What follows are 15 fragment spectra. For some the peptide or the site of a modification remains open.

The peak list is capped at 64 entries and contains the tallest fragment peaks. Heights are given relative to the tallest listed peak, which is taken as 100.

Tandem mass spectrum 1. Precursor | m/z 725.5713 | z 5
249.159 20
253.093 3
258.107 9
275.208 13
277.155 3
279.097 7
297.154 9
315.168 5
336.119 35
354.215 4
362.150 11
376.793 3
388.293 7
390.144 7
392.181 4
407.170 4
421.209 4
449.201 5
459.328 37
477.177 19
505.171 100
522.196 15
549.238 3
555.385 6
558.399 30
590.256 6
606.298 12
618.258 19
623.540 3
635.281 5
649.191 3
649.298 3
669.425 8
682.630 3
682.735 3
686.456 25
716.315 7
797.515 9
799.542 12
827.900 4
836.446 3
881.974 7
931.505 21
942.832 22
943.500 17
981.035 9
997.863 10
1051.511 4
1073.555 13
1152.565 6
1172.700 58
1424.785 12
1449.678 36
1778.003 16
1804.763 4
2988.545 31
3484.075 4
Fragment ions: 258.107 = internal GAE | 275.208 = y2+ | 336.119 = internal GYD | 354.215 = internal PQK | 388.293 = y3+ | 392.181 = internal YDL | 407.170 = b3+ | 449.201 = internal GYDL | 459.328 = y4+ | 522.196 = b4+ | 558.399 = y5+ | 606.298 = internal PQKHD | 635.281 = b5+ | 669.425 = y6-NH3+ | 686.456 = y6+ | 799.542 = y7+ | 942.832 = y25+++ | 1172.700 = y10+ | 1424.785 = y12+ | 1778.003 = y15+
Leading candidate: WGYDLYGAEQVGHQELPQKHDPEFLQVALKK
Posterior probability: 90%
Error: -0.2 ppm
Order not fixed by the main ion series: W1-Y3, G7-L16, P17-K19, H20-D21, P22-F24

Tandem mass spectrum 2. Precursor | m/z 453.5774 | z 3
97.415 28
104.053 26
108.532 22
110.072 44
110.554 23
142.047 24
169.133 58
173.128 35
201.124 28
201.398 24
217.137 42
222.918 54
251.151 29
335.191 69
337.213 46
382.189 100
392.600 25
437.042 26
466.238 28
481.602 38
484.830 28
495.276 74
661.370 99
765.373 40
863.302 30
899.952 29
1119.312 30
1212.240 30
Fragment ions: 104.053 = immonium M | 110.072 = immonium H | 251.151 = b2+ | 335.191 = y3+ | 382.189 = b3+ | 466.238 = y4+ | 495.276 = b4+ | 765.373 = y7+
Leading candidate: HIMLVADLMTSK
Posterior probability: 99%
Error: +0.4 ppm
Order not fixed by the main ion series: H1-I2, A6-L8, T10-K12

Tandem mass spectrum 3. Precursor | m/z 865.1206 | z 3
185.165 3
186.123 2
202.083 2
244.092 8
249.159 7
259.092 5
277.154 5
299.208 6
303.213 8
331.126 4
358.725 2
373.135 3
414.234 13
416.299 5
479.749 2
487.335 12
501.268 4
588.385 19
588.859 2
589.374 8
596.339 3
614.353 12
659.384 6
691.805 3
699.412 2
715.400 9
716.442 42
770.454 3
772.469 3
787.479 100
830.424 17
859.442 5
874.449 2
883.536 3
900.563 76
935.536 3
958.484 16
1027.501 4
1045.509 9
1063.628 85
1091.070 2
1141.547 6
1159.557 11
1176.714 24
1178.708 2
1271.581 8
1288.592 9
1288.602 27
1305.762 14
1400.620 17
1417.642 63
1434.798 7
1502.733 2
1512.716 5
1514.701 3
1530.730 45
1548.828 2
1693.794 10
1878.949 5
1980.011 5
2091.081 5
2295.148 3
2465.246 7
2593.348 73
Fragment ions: 186.123 = b2+ | 202.083 = internal SN | 244.092 = internal DQ | 249.159 = internal LY-CO | 259.092 = internal EE | 277.154 = internal LY | 299.208 = b3+ | 303.213 = y2+ | 331.126 = internal DQS | 358.725 = y6++ | 373.135 = internal NEE | 414.234 = b4+ | 416.299 = y3+ | 479.749 = b9++ | 487.335 = y4+ | 501.268 = b5+ | 588.385 = y5+ | 588.859 = y10++ | 596.339 = b6-H2O+ | 614.353 = b6+ | 699.412 = y6-NH3+ | 715.400 = b7+ | 716.442 = y6+ | 770.454 = y7-NH3+ | 787.479 = y7+ | 830.424 = b8+ | 859.442 = prec-NH3+++ | 883.536 = y8-NH3+ | 900.563 = y8+ | 958.484 = b9+ | 1027.501 = b10-H2O+ | 1045.509 = b10+ | 1063.628 = y9+ | 1141.547 = b11-H2O+ | 1159.557 = b11+ | 1176.714 = y10+ | 1271.581 = b12-NH3+ | 1288.602 = b12+ | 1305.762 = y11+ | 1400.620 = b13-NH3+ | 1417.642 = b13+ | 1434.798 = y12+ | 1502.733 = a14+ | 1512.716 = b14-H2O+ | 1530.730 = b14+ | 1548.828 = y13+ | 1693.794 = b15+ | 1878.949 = y16+ | 1980.011 = y17+ | 2295.148 = y20+ | 2465.246 = y22+ | 2593.348 = prec+
Leading candidate: KGIDSLTDQSNEELYLAQTALRK
Posterior probability: 99%
Error: +0.2 ppm
Order not fixed by the main ion series: R22-K23

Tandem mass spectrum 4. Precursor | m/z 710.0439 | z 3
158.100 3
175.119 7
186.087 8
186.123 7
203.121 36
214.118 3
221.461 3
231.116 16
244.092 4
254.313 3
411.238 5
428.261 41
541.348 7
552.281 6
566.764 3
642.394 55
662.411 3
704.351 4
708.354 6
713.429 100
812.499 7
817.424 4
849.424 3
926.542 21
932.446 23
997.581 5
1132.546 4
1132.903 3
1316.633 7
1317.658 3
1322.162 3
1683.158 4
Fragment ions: 175.119 = y1+ | 186.087 = internal AN | 186.123 = internal NV-CO | 203.121 = a2+ | 214.118 = internal NV | 231.116 = b2+ | 244.092 = internal DQ | 411.238 = y4-NH3+ | 428.261 = y4+ | 541.348 = y5+ | 642.394 = y6+ | 708.354 = b13++ | 713.429 = y7+ | 812.499 = y8+ | 817.424 = b7+ | 926.542 = y9+ | 932.446 = b8+ | 997.581 = y10+ | 1316.633 = b12+
Leading candidate: MVTDRTIDQAANVATLPGVR
Posterior probability: 99%
Error: -0.4 ppm
Order not fixed by the main ion series: M1-V2, T3-I7, Q9-A10, P17-V19

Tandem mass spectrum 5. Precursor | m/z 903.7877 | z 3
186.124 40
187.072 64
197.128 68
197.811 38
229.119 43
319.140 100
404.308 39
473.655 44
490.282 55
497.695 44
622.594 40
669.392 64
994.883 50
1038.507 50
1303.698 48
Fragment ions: 186.124 = b2+ | 490.282 = y4+ | 669.392 = b7+ | 1038.507 = y9+
Leading candidate: KGAGEILLTSIDADGTENGYDVELTK
Posterior probability: 60%

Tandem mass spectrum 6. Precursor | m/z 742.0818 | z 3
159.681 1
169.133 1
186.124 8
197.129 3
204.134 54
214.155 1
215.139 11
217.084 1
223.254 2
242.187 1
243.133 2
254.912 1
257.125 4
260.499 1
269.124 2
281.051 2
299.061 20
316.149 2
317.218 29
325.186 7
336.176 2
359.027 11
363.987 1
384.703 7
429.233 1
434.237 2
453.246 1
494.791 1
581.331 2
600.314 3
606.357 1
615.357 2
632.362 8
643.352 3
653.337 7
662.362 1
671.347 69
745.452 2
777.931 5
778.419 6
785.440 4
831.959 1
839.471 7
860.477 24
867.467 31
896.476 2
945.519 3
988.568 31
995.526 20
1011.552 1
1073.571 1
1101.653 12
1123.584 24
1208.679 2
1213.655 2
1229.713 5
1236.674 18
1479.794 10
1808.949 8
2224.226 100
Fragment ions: 169.133 = internal PV-CO | 186.124 = y2-H2O+ | 197.129 = internal PV | 204.134 = y2+ | 217.084 = internal SE | 242.187 = internal LK | 257.125 = internal QQ | 269.124 = b2-NH3+ | 316.149 = internal DIS | 317.218 = y3+ | 325.186 = internal PVQ | 336.176 = b6++ | 384.703 = b7++ | 429.233 = internal ISEV | 434.237 = b8++ | 453.246 = internal PVQQ | 494.791 = y9++ | 600.314 = b5+ | 606.357 = y11-H2O++ | 615.357 = y11++ | 632.362 = y6+ | 643.352 = a6+ | 653.337 = b6-H2O+ | 671.347 = b6+ | 745.452 = y7+ | 839.471 = a8+ | 860.477 = y8+ | 867.467 = b8+ | 896.476 = b16-NH3++ | 945.519 = b17-H2O++ | 988.568 = y9+ | 995.526 = b9+ | 1101.653 = y10+ | 1123.584 = b10+ | 1208.679 = a11+ | 1229.713 = y11+ | 1236.674 = b11+ | 1479.794 = b13+ | 1808.949 = b16+ | 2224.226 = prec+
Leading candidate: ERQVSAPVQQLKDISEVLGK
Posterior probability: 98%
Error: +0.6 ppm
Order not fixed by the main ion series: E1-S5, S15-E16, G19-K20

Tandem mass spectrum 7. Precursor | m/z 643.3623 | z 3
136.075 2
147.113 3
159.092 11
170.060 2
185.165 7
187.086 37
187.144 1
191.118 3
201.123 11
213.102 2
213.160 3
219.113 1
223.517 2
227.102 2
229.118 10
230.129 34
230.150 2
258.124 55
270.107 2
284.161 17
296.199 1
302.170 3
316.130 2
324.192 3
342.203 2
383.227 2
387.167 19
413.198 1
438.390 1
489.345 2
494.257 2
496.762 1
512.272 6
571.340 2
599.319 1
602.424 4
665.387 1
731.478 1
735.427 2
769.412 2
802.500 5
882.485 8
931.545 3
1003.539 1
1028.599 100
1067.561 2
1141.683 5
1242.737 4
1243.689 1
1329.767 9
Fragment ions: 147.113 = y1+ | 159.092 = immonium W | 185.165 = internal VL-CO | 201.123 = internal LS | 213.160 = internal VL | 227.102 = internal PE | 229.118 = internal EV | 230.129 = a2+ | 230.150 = internal TK | 258.124 = b2+ | 284.161 = internal LST-H2O | 302.170 = internal LST | 316.130 = internal WE | 324.192 = internal EVL-H2O | 342.203 = internal EVL | 387.167 = b3+ | 489.345 = y4+ | 571.340 = y10++ | 599.319 = b5+ | 602.424 = y5+ | 665.387 = y12++ | 802.500 = y7+ | 882.485 = b8-H2O+ | 931.545 = y8+ | 1028.599 = y9+ | 1141.683 = y10+ | 1242.737 = y11+ | 1329.767 = y12+
Leading candidate: AWEVLSTLPEAELTKIK
Posterior probability: 99%
Error: -0.8 ppm
Order not fixed by the main ion series: A1-W2, V4-L5, A11-E12, T14-I16

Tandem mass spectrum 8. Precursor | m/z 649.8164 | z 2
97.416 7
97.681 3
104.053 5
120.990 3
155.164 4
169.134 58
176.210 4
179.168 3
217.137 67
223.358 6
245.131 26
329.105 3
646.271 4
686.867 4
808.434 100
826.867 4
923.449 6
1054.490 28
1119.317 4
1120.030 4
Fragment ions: 104.053 = immonium M | 217.137 = a2+ | 245.131 = b2+ | 808.434 = y6+ | 923.449 = y7+ | 1054.490 = y8+
Leading candidate: LMMDPFEFIR
Posterior probability: 90%
Error: -1.3 ppm
Order not fixed by the main ion series: L1-M2, P5-R10

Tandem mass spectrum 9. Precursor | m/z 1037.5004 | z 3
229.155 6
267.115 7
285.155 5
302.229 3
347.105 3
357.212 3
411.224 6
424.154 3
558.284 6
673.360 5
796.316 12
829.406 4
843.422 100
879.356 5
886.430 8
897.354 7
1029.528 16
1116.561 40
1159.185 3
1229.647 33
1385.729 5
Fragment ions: 267.115 = a2+ | 285.155 = internal QGV | 357.212 = internal GVIS | 411.224 = y3+ | 424.154 = b3+ | 558.284 = y4+ | 796.316 = b7+ | 843.422 = y7+ | 879.356 = b8-H2O+ | 897.354 = b8+ | 1029.528 = y9+ | 1116.561 = y10+ | 1229.647 = y11+ | 1385.729 = y13+
Leading candidate: MYESDGITPDFLVEQGVISSVPSTFYTK
Posterior probability: 90%
Error: -1.5 ppm
Order not fixed by the main ion series: M1-E3, S4-I7, P9-Q15, G16-V17, S20-V21, P22-T24, Y26-K28

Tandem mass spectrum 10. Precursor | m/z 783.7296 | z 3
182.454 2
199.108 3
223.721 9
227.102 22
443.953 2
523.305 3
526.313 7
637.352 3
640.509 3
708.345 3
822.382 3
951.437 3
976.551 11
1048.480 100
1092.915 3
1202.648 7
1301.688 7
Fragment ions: 199.108 = internal PE-CO | 227.102 = internal PE | 526.313 = b4+ | 708.345 = y6+ | 822.382 = y7+ | 951.437 = y8+ | 976.551 = b9+ | 1048.480 = y9+ | 1202.648 = b11+ | 1301.688 = b12+
Leading candidate: FKLHPPGQAPEVPENGFQNSR
Posterior probability: 90%
Error: +0.3 ppm
Order not fixed by the main ion series: F1-H4, P5-A9, P10-E11, G16-R21

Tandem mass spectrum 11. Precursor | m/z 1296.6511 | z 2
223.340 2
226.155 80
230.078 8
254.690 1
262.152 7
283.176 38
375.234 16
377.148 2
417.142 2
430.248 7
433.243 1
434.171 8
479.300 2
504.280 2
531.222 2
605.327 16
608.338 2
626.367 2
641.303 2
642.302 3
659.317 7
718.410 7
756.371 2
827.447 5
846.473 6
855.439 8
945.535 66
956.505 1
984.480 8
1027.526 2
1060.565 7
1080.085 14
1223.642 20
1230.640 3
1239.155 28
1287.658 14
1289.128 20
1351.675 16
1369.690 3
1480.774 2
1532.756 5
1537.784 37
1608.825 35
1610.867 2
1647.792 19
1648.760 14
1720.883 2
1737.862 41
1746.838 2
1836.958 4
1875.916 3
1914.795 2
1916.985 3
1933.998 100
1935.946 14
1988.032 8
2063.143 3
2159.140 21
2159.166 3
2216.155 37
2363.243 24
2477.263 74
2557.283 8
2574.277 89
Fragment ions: 226.155 = internal PK | 230.078 = b2+ | 262.152 = y2+ | 283.176 = internal GPK | 375.234 = y3+ | 377.148 = b3+ | 417.142 = b4-NH3+ | 430.248 = internal FGPK | 434.171 = b4+ | 504.280 = y4+ | 531.222 = b5+ | 605.327 = y5+ | 641.303 = b6-H2O+ | 659.317 = b6+ | 718.410 = y6+ | 756.371 = b7+ | 827.447 = a8+ | 846.473 = y7+ | 855.439 = b8+ | 945.535 = y8+ | 984.480 = b9+ | 1060.565 = y9+ | 1080.085 = y19++ | 1223.642 = y10+ | 1230.640 = y22-NH3++ | 1239.155 = y22++ | 1287.658 = prec-H2O++ | 1351.675 = b13-H2O+ | 1369.690 = b13+ | 1480.774 = y12+ | 1532.756 = b14+ | 1537.784 = y13+ | 1608.825 = y14+ | 1647.792 = b15+ | 1737.862 = y15+ | 1746.838 = b16+ | 1836.958 = y16+ | 1916.985 = y17-NH3+ | 1933.998 = y17+ | 2159.140 = y19+ | 2216.155 = y20+ | 2363.243 = y21+ | 2477.263 = y22+
Leading candidate: DNFGPKPVEAGKEYDVQITEISR
Posterior probability: 99%
Error: +0.3 ppm
Order not fixed by the main ion series: K12-E13, S22-R23

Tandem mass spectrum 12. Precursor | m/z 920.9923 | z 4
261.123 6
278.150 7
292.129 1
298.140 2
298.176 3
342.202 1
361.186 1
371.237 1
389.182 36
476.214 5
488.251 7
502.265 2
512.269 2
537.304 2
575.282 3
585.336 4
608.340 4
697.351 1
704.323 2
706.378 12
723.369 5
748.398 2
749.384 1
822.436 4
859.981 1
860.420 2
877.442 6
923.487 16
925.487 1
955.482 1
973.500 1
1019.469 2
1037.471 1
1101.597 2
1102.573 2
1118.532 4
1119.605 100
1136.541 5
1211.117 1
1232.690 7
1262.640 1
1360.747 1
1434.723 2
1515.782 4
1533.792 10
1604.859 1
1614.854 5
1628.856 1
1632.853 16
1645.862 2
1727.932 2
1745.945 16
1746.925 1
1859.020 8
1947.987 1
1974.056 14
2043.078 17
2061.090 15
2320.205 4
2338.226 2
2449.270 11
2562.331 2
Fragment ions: 261.123 = internal PY | 292.129 = internal YQ | 298.176 = internal PVT | 342.202 = internal LLD | 371.237 = b3+ | 389.182 = internal PYQ | 476.214 = internal SPYQ | 502.265 = internal PYQI | 512.269 = internal PVTVD | 537.304 = y4+ | 585.336 = b5+ | 608.340 = y5+ | 723.369 = y6+ | 748.398 = b6+ | 822.436 = y7+ | 860.420 = b7-NH3+ | 877.442 = b7+ | 923.487 = y8+ | 1101.597 = y10-H2O+ | 1102.573 = y10-NH3+ | 1119.605 = y10+ | 1232.690 = y11+ | 1262.640 = b10+ | 1360.747 = y12+ | 1434.723 = b12+ | 1515.782 = b13-H2O+ | 1533.792 = b13+ | 1604.859 = a14+ | 1614.854 = b14-H2O+ | 1632.853 = b14+ | 1727.932 = b15-H2O+ | 1745.945 = b15+ | 1859.020 = b16+ | 1974.056 = b17+ | 2043.078 = b18-H2O+ | 2061.090 = b18+ | 2449.270 = b21+ | 2562.331 = b22+
Leading candidate: ITRVDYEKQEATVVLLDSPYQIPVTVDANYLK
Posterior probability: 99%
Error: +1.4 ppm
Order not fixed by the main ion series: I1-R3, V4-D5, K8-E10, A11-T12, P19-Y20, P23-V24, N29-K32

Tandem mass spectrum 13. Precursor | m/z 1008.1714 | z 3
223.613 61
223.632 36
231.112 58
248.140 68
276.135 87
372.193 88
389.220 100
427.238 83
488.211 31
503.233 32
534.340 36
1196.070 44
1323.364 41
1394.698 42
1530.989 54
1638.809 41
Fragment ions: 248.140 = a2+ | 276.135 = b2+ | 372.193 = b3-NH3+ | 389.220 = b3+ | 503.233 = b4-NH3+ | 534.340 = y4+ | 1394.698 = y12+ | 1638.809 = y14+
Leading candidate: QFLMLEATSLSYMISASQKDEDFLVR
Posterior probability: 60%

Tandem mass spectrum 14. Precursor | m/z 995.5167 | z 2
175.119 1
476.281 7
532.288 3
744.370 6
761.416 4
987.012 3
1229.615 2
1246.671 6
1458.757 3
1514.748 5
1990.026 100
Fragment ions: 175.119 = y1+ | 476.281 = y4+ | 532.288 = b4+ | 744.370 = b6+ | 761.416 = y7+ | 987.012 = prec-NH3++ | 1229.615 = b10+ | 1246.671 = y11+ | 1458.757 = y13+ | 1514.748 = b13+ | 1990.026 = prec+
Leading candidate: VRFEPDKLEDVADSITR
Posterior probability: 90%
Error: +1.1 ppm
Order not fixed by the main ion series: V1-E4, P5-D6, K7-D10, V11-D13, S14-T16

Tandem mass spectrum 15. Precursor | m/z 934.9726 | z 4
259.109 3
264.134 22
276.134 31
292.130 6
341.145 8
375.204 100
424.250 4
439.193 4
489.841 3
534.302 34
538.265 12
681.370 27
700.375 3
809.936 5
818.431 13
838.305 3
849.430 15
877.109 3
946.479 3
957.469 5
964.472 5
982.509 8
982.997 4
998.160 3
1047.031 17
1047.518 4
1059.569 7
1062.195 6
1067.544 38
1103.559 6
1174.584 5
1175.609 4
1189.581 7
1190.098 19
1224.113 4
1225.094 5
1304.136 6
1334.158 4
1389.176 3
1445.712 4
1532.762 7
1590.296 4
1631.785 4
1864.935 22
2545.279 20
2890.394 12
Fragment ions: 264.134 = internal QY-CO | 276.134 = internal FQ | 292.130 = internal QY | 375.204 = b3+ | 534.302 = y4+ | 538.265 = b4+ | 681.370 = y5+ | 818.431 = y6+ | 946.479 = y7+ | 1059.569 = y8+ | 1103.559 = b19++ | 1174.584 = y9+ | 1445.712 = y24++ | 2545.279 = b22-H2O+ | 2890.394 = y24+
Leading candidate: VFQYPLVNAVC(cam)HNGHELKVDEIDLQHFPVYR
Posterior probability: 90%
Error: -0.2 ppm
Order not fixed by the main ion series: V1-Q3, P5-V7, N8-V19, D20-I22, P28-R31

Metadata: This sample is of Nitrososphaera viennensis EN76 origin. Protease: trypsin. Spectrometer: Q Exactive Plus. Where isotope peaks gave a fragment's charge, it was converted to its singly charged m/z.